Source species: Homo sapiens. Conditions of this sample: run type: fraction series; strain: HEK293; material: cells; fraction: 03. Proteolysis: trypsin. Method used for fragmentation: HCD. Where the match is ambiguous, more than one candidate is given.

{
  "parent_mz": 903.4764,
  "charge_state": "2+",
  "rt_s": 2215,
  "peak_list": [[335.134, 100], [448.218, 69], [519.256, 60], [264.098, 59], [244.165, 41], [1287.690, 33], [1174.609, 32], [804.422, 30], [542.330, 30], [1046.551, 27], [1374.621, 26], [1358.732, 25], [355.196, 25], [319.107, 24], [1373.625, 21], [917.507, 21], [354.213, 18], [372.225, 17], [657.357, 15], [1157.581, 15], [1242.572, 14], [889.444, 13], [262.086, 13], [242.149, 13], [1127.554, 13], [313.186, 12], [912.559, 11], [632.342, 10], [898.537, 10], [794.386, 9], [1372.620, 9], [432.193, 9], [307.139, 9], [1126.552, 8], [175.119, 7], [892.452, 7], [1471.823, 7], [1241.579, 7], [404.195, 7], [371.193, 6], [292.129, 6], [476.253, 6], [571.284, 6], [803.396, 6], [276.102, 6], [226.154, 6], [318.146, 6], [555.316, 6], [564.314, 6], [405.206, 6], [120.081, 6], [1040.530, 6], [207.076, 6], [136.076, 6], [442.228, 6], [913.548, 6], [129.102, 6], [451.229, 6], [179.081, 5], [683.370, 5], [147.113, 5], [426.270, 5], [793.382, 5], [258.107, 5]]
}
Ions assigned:
| m/z | ion |
|---|---|
| 147.113 | y1 +K |
| 244.165 | y2 +P |
| 372.225 | y3 +Q |
| 542.330 | y5 +GI |
| 657.357 | y6 +D |
| 804.422 | y7 +F |
| 917.507 | y8 +I |
| 1046.551 | y9 +E |
| 1174.609 | y10 +Q |
| 1287.690 | y11 +L |
| 1358.732 | y12 +A |
| 1471.823 | y13 +L |
| 207.076 | b1 +[Carbamyl]-Y |
| 264.098 | b2 +G |
| 335.134 | b3 +A |
| 448.218 | b4 +L |
| 519.256 | b5 +A |
| 632.342 | b6 +L |
| 889.444 | b8 +QE |
| 129.102 | y1-18 |
| 226.154 | y2-18 |
| 354.213 | y3-18 |
| 355.196 | y3-17 |
| 1157.581 | y10-17 |
| 179.081 | a1 |
| 307.139 | a3 |
| 242.149 | LQ internal |
| 258.107 | QE internal |
| 313.186 | ALQ internal |
| 371.193 | LQE internal |
| 426.270 | LALQ internal |
| 442.228 | ALQE internal |
| 120.081 | Imm-F |
| 136.076 | Imm-Y |
What it could be:
  [Carbamyl]-YGALALQEIFDGIQPK (prob. 99%)
Intensity explained: 73%
Backbone bonds with an ion: 14 of 15
Protein match: Exportin-2 (CSE1L, P55060)
Residues: 801-816
Species: Homo sapiens
Precursor neutral mass: 1804.938 Da
Order taken from the database: G12-I13